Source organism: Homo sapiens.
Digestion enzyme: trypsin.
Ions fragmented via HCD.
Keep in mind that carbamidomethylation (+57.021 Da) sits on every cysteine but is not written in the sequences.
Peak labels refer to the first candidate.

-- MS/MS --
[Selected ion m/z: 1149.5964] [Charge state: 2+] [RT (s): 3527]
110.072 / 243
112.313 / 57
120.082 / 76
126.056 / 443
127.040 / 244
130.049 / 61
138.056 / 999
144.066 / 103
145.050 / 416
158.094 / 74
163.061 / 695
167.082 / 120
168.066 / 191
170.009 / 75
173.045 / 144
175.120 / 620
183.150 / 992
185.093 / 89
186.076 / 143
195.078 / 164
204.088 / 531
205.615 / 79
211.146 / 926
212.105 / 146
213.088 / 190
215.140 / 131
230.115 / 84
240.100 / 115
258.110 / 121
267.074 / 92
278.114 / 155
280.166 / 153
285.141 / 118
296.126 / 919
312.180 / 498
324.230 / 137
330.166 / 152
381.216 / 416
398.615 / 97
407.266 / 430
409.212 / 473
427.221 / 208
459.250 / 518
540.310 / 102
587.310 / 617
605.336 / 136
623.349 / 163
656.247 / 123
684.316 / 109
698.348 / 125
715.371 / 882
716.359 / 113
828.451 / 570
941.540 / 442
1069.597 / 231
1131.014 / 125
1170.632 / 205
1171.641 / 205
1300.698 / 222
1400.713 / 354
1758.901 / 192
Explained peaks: 175.120 = y1 +R, 312.180 = y2 +H, 459.250 = y3 +F, 587.310 = y4 +Q, 715.371 = y5 +Q, 828.451 = y6 +L, 941.540 = y7 +L, 1069.597 = y8 +Q, 1758.901 = y14, 427.221 = b4, 540.310 = b5 +L, 158.094 = y1-NH3, 698.348 = y5-NH3, 296.126 = b3-H2O, 409.212 = b4-H2O, 623.349 = b6-H2O, 167.082 = int. SP-H2O, 183.150 = int. PL-CO, 185.093 = int. SP, 211.146 = int. PL, 212.105 = int. TQ-H2O, 215.140 = int. LT, 230.115 = int. TQ, 240.100 = int. QE-H2O, 258.110 = int. QE, 324.230 = int. PLL, 110.072 = immonium H, 120.082 = immonium F
Rank 1: ESPLLTQETQ[+0.9840]TQLLQQFHR [55%]; or ESPLLTQ[+0.9840]ETQTQLLQQFHR [40%]
From protein: Matrix metalloproteinase-26 (MMP26, Q9NRE1) | Taxon: Homo sapiens